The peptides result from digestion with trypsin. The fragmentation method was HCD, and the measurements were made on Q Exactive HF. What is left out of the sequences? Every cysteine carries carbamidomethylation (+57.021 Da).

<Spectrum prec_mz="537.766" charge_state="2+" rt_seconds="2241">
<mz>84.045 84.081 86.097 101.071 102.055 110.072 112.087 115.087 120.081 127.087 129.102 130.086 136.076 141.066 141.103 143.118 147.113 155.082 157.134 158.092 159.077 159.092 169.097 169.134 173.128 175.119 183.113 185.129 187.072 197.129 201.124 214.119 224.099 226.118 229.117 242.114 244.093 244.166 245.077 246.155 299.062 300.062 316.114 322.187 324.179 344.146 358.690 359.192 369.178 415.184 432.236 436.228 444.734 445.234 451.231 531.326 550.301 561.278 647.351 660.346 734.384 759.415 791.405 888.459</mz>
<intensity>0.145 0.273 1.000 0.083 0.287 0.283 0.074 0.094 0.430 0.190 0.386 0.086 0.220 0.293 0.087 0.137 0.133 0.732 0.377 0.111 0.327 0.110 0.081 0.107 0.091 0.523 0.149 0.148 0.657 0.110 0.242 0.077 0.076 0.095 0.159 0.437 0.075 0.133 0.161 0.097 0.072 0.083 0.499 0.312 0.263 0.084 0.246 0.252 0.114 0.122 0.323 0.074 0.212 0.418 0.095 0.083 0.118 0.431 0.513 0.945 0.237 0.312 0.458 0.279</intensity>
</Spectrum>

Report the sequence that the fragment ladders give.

Precursor record: m/z 537.766 | charge 2+ | neutral mass 1073.517 Da.

y ladder, read from the C-terminal end, beginning with water plus a proton (19.018):
y1 175.119: +156.101 = R
y2 246.155: +71.036 = A
y3 432.236: +186.081 = W
y4 561.278: +129.042 = E
y5 660.346: +99.068 = V
y6 759.415: +99.069 = V
y7 888.459: +129.044 = E
Step from the final y ion to the whole peptide (MH+): 186.07 = a gap (could be W, or A + D, or E + G, in either order)

The b ions, taken from the N-terminus, build up from a proton (1.007):
b 187.072: +186.065 = a gap (could be W, or A + D, or E + G, in either order)
b 316.114: +129.042 = E
b 415.184: +99.070 = V

The steps fix <gap 186.065>EVVEWAR, where a mass stands for residues that they leave open.

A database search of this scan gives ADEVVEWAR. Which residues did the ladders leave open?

186.065: AD, 186.064 by calculation
Its calculated mass is 1073.514 Da, and the precursor gives 1073.517.

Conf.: 0.99
Ion assignments: 84.05 (Imm-E-H2O) | 102.06 (Imm-E) | 112.09 (Imm-R-NH3) | 158.09 (y1-NH3+) | 159.08 (a2+) | 159.09 (Imm-W) | 175.12 (y1+) | 187.07 (b2+) | 246.16 (y2+) | 316.11 (b3+) | 344.15 (int. DEV) | 415.18 (b4+) | 432.24 (y3+) | 444.73 (y7++) | 561.28 (y4+) | 660.35 (y5+) | 759.42 (y6+) | 888.46 (y7+)